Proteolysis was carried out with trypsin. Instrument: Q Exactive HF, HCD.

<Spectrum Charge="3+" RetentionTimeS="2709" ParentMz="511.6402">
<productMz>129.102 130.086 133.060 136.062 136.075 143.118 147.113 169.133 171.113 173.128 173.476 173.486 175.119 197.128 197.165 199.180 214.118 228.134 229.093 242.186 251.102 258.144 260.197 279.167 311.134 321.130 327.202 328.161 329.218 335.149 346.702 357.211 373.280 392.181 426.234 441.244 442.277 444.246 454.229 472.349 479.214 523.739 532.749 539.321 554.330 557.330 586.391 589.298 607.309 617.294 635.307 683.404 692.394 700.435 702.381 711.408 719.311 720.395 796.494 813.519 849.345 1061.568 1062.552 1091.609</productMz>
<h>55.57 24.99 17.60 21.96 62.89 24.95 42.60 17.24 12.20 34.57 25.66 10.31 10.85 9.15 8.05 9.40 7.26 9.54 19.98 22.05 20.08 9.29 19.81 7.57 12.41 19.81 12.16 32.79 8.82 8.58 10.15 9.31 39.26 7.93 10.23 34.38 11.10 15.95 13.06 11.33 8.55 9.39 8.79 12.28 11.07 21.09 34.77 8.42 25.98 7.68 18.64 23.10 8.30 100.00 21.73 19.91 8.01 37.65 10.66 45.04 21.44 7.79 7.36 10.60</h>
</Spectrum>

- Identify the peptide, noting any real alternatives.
  IKSLN[+0.9840]YLNNVLIK (99%)

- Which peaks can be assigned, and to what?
  147.113: y1
260.197: y2
373.280: y3
472.349: y4
586.391: y5
700.435: y6
813.519: y7
1091.609: y9
242.186: b2
329.218: b3
557.330: b5
279.167: b5(2+)
720.395: b6
1061.568: b9
129.102: y1-H2O
130.086: y1-NH3
683.404: y6-NH3
796.494: y7-NH3
539.321: b5-H2O
702.381: b6-H2O
692.394: a6
214.118: NV internal
228.134: LN internal
229.093: NN internal
327.202: NVL internal
328.161: NNV internal
392.181: LN[+0.9840]Y internal
441.244: LNNV internal
444.246: KSLN[+0.9840] internal
479.214: SLN[+0.9840]Y internal
136.075: immonium Y

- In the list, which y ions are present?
  y1, y2, y3, y4, y5, y6, y7 and y9.